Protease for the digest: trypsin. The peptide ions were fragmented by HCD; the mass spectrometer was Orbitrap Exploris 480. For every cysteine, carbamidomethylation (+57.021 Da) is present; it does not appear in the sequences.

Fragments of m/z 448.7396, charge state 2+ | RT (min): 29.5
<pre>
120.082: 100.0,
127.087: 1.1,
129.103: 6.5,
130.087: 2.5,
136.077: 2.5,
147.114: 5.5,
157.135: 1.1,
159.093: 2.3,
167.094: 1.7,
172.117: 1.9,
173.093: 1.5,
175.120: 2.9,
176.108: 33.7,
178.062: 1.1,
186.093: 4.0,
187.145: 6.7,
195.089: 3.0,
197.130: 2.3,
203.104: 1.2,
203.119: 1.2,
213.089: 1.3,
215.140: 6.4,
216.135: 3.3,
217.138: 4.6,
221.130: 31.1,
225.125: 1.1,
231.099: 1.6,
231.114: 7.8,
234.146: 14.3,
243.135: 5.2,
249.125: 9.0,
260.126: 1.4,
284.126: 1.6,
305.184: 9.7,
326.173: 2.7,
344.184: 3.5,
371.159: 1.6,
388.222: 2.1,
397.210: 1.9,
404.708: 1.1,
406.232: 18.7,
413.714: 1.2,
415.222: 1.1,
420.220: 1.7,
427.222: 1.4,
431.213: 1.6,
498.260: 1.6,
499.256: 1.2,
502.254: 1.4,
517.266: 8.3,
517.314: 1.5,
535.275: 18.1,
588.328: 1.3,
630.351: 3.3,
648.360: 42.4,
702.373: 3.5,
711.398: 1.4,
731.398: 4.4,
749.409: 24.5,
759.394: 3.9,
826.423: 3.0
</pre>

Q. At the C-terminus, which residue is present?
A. Lysine, symbol K.

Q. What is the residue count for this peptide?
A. Length: 8 residues.

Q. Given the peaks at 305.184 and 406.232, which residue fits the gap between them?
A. Peak-to-peak difference 101.048; matches threonine (T), residue mass 101.048.

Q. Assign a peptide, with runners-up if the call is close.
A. FTLETASK
Est. probability: 99%

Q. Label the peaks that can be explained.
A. imm F (120.082); y1-H2O (129.103); y1-NH3 (130.087); y1 (147.114); int TA (173.093); int TL-CO (187.145); int TL-H2O (197.130); int ET-CO (203.104); int ET-H2O (213.089); int TL (215.140); y2-H2O (216.135); a2 (221.130); int LE-H2O (225.125); int ET (231.099); b2-H2O (231.114); y2 (234.146); int LE (243.135); b2 (249.125); int TAS (260.126); y3 (305.184); int TLE-H2O (326.173); int TLE (344.184); y4-H2O (388.222); y4 (406.232); int LETA (415.222); y5-H2O (517.266); y5 (535.275); y6-H2O (630.351); y6 (648.360); y7-H2O (731.398); y7 (749.409)

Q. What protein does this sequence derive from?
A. DNA topoisomerase 2 (LOC113498195, A0A7E5W079), residues 181 to 188.